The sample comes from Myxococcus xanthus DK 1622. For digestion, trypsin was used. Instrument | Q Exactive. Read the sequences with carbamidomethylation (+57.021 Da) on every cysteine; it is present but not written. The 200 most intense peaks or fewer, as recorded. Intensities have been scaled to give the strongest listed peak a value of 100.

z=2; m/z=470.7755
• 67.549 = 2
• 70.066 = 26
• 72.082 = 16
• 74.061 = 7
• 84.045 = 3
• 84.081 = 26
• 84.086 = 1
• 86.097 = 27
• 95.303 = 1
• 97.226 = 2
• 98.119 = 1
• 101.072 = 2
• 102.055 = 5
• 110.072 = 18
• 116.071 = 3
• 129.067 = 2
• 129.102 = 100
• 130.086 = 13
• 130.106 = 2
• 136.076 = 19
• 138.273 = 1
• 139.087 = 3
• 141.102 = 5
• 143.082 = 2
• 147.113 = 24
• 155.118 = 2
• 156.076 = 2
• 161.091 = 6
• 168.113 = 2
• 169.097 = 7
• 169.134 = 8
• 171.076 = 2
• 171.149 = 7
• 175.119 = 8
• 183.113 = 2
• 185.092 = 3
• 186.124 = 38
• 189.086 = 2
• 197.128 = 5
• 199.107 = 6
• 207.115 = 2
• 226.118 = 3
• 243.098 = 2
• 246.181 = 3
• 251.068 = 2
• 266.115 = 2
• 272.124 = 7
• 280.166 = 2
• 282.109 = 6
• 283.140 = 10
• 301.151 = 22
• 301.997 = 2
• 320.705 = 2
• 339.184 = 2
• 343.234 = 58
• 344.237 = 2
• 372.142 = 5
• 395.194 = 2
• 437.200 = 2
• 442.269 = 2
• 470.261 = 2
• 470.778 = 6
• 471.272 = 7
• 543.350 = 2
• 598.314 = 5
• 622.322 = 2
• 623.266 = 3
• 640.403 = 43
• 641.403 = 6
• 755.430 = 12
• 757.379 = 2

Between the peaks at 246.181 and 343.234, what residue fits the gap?
Observed 97.053, residue mass 97.053, matched to proline (P).

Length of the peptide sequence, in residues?
9 residues.

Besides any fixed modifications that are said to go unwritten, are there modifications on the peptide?
No, nothing to report.

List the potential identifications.
GKDPSIPVK
Estimated confidence: 99%

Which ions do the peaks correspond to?
y1 147.113
y2 246.181
y3 343.234
y5 543.350
y6 640.403
y6(2+) 320.705
y7 755.430
y8(2+) 442.269
b2 186.124
b3 301.151
b6 598.314
y1-H2O 129.102
y1-NH3 130.086
b2-H2O 168.113
b2-NH3 169.097
b3-H2O 283.140
b7-H2O(2+) 339.184
prec(2+) 470.778
PV-CO internal 169.134
PS internal 185.092
PV internal 197.128
imm. P 70.066
imm. V 72.082
imm. K-NH3 84.081
imm. L/I 86.097
y1-H2O isotope 130.106
y3 isotope 344.237
y6 isotope 641.403

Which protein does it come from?
Proton/peptide symporter family protein (MXAN_2607, Q1D947), residues 308 to 316.

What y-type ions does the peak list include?
y1, y2, y3, y5, y6, y7 and y8.